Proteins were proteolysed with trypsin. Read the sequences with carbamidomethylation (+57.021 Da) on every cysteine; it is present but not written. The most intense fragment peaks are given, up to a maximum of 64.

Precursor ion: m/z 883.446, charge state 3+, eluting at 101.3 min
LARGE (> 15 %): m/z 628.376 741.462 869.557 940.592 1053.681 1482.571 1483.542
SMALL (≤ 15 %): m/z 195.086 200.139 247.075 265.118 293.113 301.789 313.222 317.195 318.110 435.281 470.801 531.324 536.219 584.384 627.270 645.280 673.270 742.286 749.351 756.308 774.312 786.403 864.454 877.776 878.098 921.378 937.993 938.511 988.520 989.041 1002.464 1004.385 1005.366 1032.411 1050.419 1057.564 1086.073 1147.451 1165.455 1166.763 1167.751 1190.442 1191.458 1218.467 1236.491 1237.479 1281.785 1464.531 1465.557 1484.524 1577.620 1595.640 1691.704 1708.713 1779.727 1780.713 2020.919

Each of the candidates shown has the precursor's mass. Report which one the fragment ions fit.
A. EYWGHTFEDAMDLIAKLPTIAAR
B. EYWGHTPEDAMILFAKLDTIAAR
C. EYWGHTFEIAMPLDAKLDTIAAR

Best fit: A

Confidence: very strong, 99%
Marked peaks: 195.09 GH internal; 200.14 AK internal; 247.08 MD internal; 265.12 a2; 293.11 b2; 313.22 IAK internal; 317.20 y3; 318.11 DAM internal; 435.28 y8^2; 470.80 y9^2; 531.32 y5; 536.22 b4; 628.38 y6; 645.28 a5; 673.27 b5; 741.46 y7; 756.31 b6-H2O; 774.31 b6; 869.56 y8; 877.78 precursor-NH3^3; 921.38 b7; 937.99 y17^2; 940.59 y9; 988.52 y18^2; 1002.46 b17-NH3^2; 1032.41 b8-H2O; 1050.42 b8; 1053.68 y10; 1147.45 b9-H2O; 1165.46 b9; 1166.76 y11; 1218.47 b10-H2O; 1236.49 b10; 1281.79 y12; 1464.53 b12-H2O; 1482.57 b12; 1577.62 b13-H2O; 1595.64 b13; 1708.71 b14; 2020.92 b17